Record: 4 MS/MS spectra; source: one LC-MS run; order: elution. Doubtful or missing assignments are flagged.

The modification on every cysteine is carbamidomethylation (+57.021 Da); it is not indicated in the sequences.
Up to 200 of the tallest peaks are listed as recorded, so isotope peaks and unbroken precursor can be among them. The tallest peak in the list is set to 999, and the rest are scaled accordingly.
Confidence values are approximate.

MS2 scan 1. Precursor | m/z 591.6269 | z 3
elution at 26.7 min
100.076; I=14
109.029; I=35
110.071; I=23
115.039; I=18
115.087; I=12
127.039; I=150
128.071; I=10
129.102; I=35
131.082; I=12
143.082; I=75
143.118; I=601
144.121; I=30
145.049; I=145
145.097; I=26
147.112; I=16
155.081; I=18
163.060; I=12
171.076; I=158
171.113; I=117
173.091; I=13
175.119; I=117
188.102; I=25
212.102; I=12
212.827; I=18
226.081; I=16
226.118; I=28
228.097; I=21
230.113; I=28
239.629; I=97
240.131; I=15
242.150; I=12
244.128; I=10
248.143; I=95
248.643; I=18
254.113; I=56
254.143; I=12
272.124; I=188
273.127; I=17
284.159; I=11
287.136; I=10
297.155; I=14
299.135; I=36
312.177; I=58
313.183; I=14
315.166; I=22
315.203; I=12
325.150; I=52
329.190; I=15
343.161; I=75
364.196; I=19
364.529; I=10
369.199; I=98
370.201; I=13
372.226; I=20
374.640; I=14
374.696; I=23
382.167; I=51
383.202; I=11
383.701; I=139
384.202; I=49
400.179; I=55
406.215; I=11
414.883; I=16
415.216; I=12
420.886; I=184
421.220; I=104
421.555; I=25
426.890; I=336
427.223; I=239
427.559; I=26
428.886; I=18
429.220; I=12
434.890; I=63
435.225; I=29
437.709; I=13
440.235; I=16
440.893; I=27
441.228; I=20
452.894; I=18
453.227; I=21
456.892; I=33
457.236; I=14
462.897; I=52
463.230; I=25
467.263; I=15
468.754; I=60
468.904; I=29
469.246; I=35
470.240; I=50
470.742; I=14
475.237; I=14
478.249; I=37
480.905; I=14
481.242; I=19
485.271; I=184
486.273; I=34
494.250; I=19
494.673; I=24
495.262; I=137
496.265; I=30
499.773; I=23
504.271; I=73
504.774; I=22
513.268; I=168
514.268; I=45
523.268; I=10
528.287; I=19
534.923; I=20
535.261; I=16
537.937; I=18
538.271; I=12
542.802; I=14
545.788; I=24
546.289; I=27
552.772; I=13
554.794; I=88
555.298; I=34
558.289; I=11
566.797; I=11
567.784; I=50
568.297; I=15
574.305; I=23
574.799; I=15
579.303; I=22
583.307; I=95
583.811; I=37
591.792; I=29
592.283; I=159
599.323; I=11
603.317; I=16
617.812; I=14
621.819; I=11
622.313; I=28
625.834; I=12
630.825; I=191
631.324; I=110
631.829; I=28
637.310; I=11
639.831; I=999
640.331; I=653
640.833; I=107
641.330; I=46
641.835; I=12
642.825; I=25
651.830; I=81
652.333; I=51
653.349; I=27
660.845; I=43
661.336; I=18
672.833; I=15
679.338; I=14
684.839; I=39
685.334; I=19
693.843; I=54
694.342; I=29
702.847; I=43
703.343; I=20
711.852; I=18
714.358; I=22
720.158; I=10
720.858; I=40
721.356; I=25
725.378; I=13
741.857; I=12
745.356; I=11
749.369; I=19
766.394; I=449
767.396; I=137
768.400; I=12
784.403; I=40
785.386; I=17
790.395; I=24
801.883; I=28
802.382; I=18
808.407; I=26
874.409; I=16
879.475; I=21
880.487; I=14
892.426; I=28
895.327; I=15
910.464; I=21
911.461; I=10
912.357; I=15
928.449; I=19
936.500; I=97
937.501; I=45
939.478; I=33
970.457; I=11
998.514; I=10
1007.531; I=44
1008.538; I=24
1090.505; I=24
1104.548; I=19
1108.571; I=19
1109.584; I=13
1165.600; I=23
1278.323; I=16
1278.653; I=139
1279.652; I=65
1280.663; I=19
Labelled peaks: no ion series assigned
Shortlist: no confident match

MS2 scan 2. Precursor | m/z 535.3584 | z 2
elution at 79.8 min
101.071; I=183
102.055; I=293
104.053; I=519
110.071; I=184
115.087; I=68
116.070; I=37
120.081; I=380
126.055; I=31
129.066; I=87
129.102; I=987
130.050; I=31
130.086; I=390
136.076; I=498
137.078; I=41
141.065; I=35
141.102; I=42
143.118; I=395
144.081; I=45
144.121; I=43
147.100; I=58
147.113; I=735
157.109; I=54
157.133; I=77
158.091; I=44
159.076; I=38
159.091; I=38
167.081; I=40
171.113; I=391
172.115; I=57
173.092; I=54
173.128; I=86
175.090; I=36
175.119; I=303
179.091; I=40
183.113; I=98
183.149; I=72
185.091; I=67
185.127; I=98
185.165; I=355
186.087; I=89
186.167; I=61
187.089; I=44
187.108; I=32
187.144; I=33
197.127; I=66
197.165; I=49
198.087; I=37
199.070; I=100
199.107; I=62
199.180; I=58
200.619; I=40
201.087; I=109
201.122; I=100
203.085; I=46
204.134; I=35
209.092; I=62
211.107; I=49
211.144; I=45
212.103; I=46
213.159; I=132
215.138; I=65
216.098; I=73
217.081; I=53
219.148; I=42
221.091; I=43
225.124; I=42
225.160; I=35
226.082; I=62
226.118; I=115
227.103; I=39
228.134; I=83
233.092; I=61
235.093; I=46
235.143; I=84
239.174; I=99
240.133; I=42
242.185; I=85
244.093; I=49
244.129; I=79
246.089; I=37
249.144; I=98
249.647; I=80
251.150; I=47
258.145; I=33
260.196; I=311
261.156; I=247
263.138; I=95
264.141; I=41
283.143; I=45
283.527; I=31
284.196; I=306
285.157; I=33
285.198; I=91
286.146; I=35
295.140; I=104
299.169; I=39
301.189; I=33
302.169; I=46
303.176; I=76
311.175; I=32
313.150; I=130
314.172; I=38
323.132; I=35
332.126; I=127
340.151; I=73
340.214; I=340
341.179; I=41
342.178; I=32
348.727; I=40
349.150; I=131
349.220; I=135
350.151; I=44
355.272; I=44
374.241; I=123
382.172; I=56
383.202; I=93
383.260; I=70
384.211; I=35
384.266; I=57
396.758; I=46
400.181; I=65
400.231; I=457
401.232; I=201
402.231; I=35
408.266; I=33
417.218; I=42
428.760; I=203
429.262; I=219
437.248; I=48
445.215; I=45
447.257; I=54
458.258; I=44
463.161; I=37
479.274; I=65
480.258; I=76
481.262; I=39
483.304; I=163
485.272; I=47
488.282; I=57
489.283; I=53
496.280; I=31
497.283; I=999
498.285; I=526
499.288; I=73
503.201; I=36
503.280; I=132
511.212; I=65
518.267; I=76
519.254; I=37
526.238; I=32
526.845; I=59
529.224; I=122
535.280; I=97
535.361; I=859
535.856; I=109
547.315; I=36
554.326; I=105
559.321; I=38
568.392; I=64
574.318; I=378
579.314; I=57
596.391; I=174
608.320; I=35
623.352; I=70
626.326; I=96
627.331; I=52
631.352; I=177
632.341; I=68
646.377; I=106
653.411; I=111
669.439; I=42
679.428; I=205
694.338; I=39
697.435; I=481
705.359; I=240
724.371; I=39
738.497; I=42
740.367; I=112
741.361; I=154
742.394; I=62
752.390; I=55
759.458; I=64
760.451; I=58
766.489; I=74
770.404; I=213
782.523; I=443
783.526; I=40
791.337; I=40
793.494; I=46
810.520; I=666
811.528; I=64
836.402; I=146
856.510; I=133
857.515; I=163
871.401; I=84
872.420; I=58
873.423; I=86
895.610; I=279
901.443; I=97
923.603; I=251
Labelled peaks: 147.113 (y1), 260.196 (y2), 483.304 (b4), 596.391 (b5), 697.435 (b6), 349.220 (b6 2+), 810.520 (b7), 923.603 (b8), 129.102 (y1-H2O), 130.086 (y1-NH3), 242.185 (y2-H2O), 355.272 (y3-H2O), 679.428 (b6-H2O), 340.214 (b6-H2O 2+), 793.494 (b7-NH3), 396.758 (b7-H2O 2+), 568.392 (a5), 669.439 (a6), 782.523 (a7), 895.610 (a8), 526.845 (parent-NH3 2+), 535.361 (parent 2+), 783.526 (a7 13C), 811.528 (b7 13C)
Shortlist:
1. RLVNITIIK (70%)
2. something else (30%)
Further peaks fit a co-eluting peptide: VALVYGQMNEPPGAR, 3+, precursor 534.61. Ions: 171.113 (b2), 175.119 (y1), 284.196 (b3), 303.176 (y3), 400.231 (y4), 497.283 (y5), 626.326 (y6), 740.367 (y7)

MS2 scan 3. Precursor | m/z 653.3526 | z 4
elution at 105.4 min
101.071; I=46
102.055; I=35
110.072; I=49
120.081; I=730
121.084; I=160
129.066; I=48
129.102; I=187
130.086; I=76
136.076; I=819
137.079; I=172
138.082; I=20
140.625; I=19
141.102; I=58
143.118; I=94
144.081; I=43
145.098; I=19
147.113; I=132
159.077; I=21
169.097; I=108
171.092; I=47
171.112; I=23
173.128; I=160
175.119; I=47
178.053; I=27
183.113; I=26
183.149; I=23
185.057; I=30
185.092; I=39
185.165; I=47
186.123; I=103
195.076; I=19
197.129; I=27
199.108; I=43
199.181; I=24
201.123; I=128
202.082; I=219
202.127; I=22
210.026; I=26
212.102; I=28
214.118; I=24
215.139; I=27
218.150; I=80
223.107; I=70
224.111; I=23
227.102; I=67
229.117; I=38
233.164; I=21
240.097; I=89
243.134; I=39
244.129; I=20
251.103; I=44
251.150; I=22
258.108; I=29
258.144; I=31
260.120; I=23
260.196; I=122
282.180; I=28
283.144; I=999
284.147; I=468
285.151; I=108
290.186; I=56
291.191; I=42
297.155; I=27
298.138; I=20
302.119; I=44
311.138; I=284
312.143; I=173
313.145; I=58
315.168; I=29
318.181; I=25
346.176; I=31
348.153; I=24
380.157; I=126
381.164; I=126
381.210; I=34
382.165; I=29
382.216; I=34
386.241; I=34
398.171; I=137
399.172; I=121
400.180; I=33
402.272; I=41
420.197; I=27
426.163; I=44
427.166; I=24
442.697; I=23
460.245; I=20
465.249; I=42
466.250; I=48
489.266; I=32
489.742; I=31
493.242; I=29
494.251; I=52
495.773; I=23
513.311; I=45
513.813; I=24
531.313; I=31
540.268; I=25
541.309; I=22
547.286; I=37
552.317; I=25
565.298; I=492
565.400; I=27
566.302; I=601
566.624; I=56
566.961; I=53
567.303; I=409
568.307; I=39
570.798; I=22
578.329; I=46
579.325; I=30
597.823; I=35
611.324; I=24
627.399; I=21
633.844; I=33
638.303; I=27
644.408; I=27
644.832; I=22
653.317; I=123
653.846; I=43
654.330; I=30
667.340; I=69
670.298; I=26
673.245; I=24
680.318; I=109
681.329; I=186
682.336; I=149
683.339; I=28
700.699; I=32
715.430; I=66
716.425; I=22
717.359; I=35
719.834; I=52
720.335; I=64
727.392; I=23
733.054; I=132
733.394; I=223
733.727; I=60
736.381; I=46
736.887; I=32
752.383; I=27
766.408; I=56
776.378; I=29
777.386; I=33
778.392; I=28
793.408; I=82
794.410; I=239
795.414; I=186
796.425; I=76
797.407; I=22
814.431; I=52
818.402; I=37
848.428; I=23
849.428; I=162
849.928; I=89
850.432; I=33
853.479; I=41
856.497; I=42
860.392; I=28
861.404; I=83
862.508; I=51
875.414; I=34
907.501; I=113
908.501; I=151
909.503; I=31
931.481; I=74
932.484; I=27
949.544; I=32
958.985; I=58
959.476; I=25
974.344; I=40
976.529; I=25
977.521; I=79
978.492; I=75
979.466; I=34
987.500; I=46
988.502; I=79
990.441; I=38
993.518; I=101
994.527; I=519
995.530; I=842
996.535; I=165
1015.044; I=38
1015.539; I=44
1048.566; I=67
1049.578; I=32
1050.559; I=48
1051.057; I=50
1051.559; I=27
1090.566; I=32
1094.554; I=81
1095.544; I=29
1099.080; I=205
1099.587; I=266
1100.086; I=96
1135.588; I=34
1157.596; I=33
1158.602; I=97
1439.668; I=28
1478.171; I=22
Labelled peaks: 147.113 (y1), 818.402 (y7), 931.481 (y8), 466.250 (y8 2+), 1094.554 (y9), 1015.044 (y17 2+), 1050.559 (y18 2+), 700.699 (y18 3+), 1099.080 (y19 2+), 733.054 (y19 3+), 201.123 (b2), 315.168 (b3), 633.844 (b12 2+), 129.102 (y1-H2O), 130.086 (y1-NH3), 258.144 (y2-H2O), 1090.566 (y19-NH3 2+), 183.113 (b2-H2O), 297.155 (b3-H2O), 298.138 (b3-NH3), 565.298 (b6-NH3), 173.128 (a2), 282.180 (internal-PAI), 102.055 (imm(E)), 110.072 (imm(H)), 136.076 (imm(Y)), 137.079 (imm(Y) 13C), 138.082 (imm(Y) 13C2), 202.127 (b2 13C), 733.394 (y19 3+ 13C), 733.727 (y19 3+ 13C2), 932.484 (y8 13C), 1015.539 (y17 2+ 13C), 1051.057 (y18 2+ 13C), 1051.559 (y18 2+ 13C2), 1099.587 (y19 2+ 13C), 1100.086 (y19 2+ 13C2)
Shortlist:
1. ISNVPAISNKLEHLYLNNNSIEK (70%)
2. something else (30%)

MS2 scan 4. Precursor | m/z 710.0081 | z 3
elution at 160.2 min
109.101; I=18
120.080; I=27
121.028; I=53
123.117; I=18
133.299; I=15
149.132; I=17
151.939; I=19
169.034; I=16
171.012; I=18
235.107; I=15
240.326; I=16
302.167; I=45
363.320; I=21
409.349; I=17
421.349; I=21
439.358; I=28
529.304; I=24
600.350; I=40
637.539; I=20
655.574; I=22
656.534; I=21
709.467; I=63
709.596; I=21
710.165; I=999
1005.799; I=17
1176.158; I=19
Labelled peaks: no ion series assigned
Shortlist: unassigned

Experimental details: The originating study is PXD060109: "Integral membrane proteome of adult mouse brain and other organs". The sample was sourced from Mus musculus. Digestion: trypsin.